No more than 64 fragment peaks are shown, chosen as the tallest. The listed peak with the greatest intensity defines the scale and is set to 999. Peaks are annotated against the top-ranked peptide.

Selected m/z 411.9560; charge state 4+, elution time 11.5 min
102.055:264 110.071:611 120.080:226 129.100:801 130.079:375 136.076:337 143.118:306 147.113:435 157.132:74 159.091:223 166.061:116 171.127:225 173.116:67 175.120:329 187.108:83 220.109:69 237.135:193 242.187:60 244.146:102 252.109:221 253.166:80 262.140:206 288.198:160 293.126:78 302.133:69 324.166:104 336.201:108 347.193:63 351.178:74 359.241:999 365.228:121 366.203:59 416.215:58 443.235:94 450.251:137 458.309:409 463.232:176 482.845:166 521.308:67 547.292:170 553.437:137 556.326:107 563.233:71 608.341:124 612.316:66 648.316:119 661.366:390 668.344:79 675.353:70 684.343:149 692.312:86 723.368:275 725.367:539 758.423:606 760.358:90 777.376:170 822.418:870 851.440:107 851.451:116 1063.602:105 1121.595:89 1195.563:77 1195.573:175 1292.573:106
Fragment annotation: 147.113 = y1+ +K | 262.140 = y2+ +D | 684.343 = y5+ +HWV | 1195.563 = y9+ | 336.201 = b3+ +VVH | 450.251 = b4+ +N | 547.292 = b5+ +P | 1292.573 = y10-NH3+ | 110.071 = Imm-H | 159.091 = Imm-W
Leading candidate: VVHNPNNWHWVDK
Confidence in the match: 98%
Other candidates: none
Modifications: none
Elemental formula: C76H105N23O19
Calculated mass: 1643.7957 Da
Mass error: -0.5 ppm
Cleavages seen: 6 of 12
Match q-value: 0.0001

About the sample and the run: Protease used: trypsin.